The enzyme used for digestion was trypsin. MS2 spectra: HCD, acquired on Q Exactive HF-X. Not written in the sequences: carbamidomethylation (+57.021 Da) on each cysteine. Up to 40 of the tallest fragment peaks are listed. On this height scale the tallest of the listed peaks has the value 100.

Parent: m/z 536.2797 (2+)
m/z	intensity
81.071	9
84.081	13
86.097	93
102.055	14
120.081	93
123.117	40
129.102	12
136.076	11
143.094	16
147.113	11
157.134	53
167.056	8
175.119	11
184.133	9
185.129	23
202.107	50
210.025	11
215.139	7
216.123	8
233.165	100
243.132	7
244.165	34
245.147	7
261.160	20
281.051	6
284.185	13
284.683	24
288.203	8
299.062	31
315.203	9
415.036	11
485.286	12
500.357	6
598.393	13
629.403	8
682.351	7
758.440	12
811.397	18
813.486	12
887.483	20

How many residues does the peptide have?
9 residues long.

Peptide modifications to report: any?
Nope.

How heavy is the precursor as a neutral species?
Subtract 1.00728 from the m/z and multiply the result by 2: 1070.545 Da.

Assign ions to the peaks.
y1 +K at 147.113; y2 +P at 244.165; y3 +A at 315.203; y6 +GYF at 682.351; y7 +E at 811.397; b2 +FI at 261.160; y1-H2O at 129.102; a2 at 233.165; int IE-CO at 215.139; int IE at 243.132; imm K-NH3 at 84.081; imm L/I at 86.097; imm E at 102.055; imm F at 120.081; imm Y at 136.076

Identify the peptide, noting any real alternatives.
1. FIEGYFAPK (confident)

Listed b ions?
b2.

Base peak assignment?
The ion a2 gives the peak at m/z 233.165; it corresponds to the first 2 residues (FI), charge 1+, minus CO.